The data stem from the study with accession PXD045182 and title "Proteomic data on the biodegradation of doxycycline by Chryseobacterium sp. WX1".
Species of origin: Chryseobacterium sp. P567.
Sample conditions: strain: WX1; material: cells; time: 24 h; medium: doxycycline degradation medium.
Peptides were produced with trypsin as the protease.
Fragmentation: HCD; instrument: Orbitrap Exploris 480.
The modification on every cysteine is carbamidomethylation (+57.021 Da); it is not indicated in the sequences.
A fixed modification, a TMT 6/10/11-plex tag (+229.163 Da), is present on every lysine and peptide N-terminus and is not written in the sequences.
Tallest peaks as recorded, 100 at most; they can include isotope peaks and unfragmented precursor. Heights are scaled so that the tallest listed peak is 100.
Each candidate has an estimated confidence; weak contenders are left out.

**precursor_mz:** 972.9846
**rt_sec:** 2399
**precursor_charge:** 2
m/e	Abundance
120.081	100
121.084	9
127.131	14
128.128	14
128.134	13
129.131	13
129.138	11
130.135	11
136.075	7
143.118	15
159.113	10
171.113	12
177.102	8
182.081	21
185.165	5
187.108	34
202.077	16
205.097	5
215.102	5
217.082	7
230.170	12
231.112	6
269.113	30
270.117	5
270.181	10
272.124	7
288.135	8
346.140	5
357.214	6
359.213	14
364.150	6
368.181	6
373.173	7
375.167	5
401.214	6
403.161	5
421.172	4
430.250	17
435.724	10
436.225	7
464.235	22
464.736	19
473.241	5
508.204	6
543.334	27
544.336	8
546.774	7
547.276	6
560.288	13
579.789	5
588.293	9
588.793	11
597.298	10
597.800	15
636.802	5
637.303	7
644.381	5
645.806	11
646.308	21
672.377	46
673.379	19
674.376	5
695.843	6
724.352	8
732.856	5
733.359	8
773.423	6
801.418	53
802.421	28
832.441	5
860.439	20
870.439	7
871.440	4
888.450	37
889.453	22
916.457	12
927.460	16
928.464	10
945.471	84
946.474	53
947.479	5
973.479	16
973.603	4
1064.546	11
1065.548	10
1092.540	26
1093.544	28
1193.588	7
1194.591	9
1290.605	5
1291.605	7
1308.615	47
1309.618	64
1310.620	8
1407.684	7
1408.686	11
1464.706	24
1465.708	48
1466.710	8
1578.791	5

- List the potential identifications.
  EALEESGFTDVGIVSY
Probability correct: 0.99

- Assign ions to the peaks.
  182.081 is y1, 269.113 is y2, 368.181 is y3, 359.213 is b1, 430.250 is b2, 543.334 is b3, 672.377 is b4, 801.418 is b5, 888.450 is b6, 945.471 is b7, 1092.540 is b8, 1193.588 is b9, 1308.615 is b10, 1407.684 is b11, 1464.706 is b12, 870.439 is b6-H2O, 927.460 is b7-H2O, 1290.605 is b10-H2O, 644.381 is a4, 773.423 is a5, 1064.546 is a8, 143.118 is int(GI-CO), 159.113 is int(VS-CO), 171.113 is int(GI), 177.102 is int(GF-CO), 187.108 is int(VS), 205.097 is int(GF), 215.102 is int(DV), 217.082 is int(ES), 270.181 is int(VGI), 272.124 is int(DVG), 346.140 is int(FTD-H2O), 357.214 is int(GIVS), 364.150 is int(FTD), 373.173 is int(TDVG), 421.172 is int(ESGF), 120.081 is immonium F, 136.075 is immonium Y, 230.170 is whole tag, 127.131 is reporter, 128.128 is reporter, 128.134 is reporter, 129.131 is reporter, 129.138 is reporter, 130.135 is reporter, 121.084 is immonium F 13C, 270.117 is y2 13C, 544.336 is b3 13C, 673.379 is b4 13C, 674.376 is b4 13C2, 802.421 is b5 13C, 871.440 is b6-H2O 13C, 889.453 is b6 13C, 928.464 is b7-H2O 13C, 946.474 is b7 13C, 947.479 is b7 13C2, 1065.548 is a8 13C, 1093.544 is b8 13C, 1194.591 is b9 13C, 1291.605 is b10-H2O 13C, 1309.618 is b10 13C, 1310.620 is b10 13C2, 1408.686 is b11 13C

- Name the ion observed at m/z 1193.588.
  At m/z 1193.588 the ion is b9, which denotes the first 9 residues (EALEESGFT), charge 1+.